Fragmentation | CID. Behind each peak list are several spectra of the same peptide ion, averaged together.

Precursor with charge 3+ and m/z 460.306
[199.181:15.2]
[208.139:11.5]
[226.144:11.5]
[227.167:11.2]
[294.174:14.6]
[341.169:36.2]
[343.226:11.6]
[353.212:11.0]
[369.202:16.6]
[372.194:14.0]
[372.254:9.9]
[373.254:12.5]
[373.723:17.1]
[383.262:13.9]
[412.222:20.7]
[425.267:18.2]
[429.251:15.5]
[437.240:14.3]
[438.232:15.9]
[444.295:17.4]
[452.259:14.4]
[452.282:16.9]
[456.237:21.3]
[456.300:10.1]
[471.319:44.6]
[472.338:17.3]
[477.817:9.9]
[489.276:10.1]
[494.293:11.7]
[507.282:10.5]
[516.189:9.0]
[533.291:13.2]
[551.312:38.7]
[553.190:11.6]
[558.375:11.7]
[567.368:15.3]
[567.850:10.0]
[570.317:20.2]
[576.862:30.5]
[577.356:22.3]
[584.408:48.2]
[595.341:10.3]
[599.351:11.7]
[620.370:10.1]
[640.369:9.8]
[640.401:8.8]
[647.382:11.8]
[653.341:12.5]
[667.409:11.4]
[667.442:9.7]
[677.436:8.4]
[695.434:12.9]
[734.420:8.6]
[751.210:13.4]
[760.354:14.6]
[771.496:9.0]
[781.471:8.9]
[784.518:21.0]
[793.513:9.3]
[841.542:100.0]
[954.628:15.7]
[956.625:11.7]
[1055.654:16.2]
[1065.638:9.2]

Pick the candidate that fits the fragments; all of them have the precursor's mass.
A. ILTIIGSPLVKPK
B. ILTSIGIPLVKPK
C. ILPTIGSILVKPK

Chosen: C (ILPTIGSILVKPK). Matched b and y ions: 5 for A, 5 for B and 11 for C.

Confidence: very strong, 99%
Assigned peaks: 199.181 [a2], 227.167 [b2], 369.202 [int(PTIG)], 372.254 [y3], 425.267 [b4], 456.237 [int(PTIGS)], 471.319 [y4], 477.817 [y9 2+], 567.368 [y5-NH3], 567.850 [y11-H2O 2+], 576.862 [y11 2+], 577.356 [b6-H2O], 584.408 [y5], 784.518 [y7], 841.542 [y8], 954.628 [y9], 1055.654 [y10]